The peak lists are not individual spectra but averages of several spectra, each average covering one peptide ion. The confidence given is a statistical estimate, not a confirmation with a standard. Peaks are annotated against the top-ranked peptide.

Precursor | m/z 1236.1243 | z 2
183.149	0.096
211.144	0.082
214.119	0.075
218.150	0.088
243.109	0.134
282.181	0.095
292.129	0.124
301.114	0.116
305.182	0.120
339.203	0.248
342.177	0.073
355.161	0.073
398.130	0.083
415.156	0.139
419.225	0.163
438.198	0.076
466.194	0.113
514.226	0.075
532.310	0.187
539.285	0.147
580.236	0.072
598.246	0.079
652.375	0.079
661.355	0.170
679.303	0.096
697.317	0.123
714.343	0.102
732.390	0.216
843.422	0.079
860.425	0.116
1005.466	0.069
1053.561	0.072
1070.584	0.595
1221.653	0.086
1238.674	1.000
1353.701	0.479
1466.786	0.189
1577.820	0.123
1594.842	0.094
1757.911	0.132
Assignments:
* 218.150 = y2
* 305.182 = y3
* 419.225 = y4
* 532.310 = y5
* 661.355 = y6
* 732.390 = y7
* 1070.584 = y10
* 1238.674 = y12
* 1353.701 = y13
* 1466.786 = y14
* 1594.842 = y15
* 1757.911 = y16
* 214.119 = b2
* 342.177 = b3
* 514.226 = b5
* 714.343 = b7
* 1005.466 = b9
* 843.422 = y8-NH3
* 1053.561 = y10-NH3
* 1221.653 = y12-NH3
* 1577.820 = y15-NH3
* 697.317 = b7-NH3
* 183.149 = PL-CO internal
* 211.144 = PL internal
* 243.109 = NQ internal
* 282.181 = APL internal
* 292.129 = YQ internal
* 301.114 = QGD internal
* 339.203 = PLQ internal
* 415.156 = NQGD internal
* 539.285 = PLQAE internal
* 652.375 = PLQAEL internal
Proposed peptide: VNQGDSLYQIDPAPLQAELNSAK, probability 99%
Modifications: none; Molecular formula: C107H171N29O38; Calculated mass: 2470.2340 Da; Cleavages seen: 15 of 22; Protein match: Multidrug resistance protein MdtE (mdtE, P37636)

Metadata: The sample under study is from Escherichia coli. Frag. method: HCD.